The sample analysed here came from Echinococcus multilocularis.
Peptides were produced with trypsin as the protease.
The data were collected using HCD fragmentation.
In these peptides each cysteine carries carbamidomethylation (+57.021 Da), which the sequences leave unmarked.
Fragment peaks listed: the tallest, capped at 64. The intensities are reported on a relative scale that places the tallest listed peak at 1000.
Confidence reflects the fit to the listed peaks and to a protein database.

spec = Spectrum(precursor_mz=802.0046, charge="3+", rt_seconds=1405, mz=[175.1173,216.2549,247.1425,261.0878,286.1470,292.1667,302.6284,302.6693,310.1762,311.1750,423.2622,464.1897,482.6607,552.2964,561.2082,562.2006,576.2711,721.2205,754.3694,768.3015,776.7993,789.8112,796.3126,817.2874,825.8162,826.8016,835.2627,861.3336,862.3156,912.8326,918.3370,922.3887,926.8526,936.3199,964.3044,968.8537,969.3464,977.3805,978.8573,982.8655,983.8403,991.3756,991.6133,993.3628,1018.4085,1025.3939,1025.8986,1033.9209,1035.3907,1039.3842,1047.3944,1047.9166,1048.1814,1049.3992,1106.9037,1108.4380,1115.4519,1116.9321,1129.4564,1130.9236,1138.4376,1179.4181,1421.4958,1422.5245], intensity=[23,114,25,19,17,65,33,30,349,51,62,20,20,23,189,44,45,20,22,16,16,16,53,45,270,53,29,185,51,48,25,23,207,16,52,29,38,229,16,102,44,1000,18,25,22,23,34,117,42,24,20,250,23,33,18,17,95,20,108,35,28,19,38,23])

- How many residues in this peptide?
  Residues: 19.

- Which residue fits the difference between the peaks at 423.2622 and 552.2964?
  The two peaks differ by 129.0342; this matches glutamate (E), residue mass 129.0426.

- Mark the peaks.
  310.1762  y2
423.2622  y3
552.2964  y4
754.3694  y6
922.3887  y15(2+)
286.1470  b2
561.2082  b4
482.6607  b7(2+)
1179.4181  b9
768.3015  b12(2+)
825.8162  b13(2+)
861.3336  b14(2+)
926.8526  b15(2+)
991.3756  b16(2+)
1047.9166  b17(2+)
1129.4564  b18(2+)
292.1667  y2-18
1115.4519  y18-18(2+)
918.3370  b15-17(2+)
982.8655  b16-17(2+)
261.0878  int(ME)

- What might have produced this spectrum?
  RECDCNESQAREDAMEIYK
Conf.: 99%